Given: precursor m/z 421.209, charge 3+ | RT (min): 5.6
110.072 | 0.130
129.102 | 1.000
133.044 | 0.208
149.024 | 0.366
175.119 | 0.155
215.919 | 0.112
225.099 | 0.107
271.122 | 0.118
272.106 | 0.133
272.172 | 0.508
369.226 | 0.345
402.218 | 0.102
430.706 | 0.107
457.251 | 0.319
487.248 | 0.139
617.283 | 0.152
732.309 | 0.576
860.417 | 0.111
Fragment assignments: y1+ = 175.12, y2+ = 272.17, y4+ = 457.25, y5+ = 617.28, y6+ = 732.31, y7++ = 430.71, y8++ = 487.25, b3+ = 402.22, b2-H2O+ = 271.12, b2-NH3+ = 272.11, a1+ = 133.04
Possible sequences:
* C[Carbamidomethyl]KIKDC[Carbamidomethyl]GQPR (confidence 0.98)
PTMs: carbamidomethylation on C1 and carbamidomethylation on C6
Elemental formula: C50H88N18O16S2
Bonds covered: 7 of 9
Neutral mass: 1260.605 Da

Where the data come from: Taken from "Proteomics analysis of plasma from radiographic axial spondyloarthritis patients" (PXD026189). The sample was obtained from Homo sapiens. Proteins were digested with trypsin. Mass spectrometer: Q Exactive HF.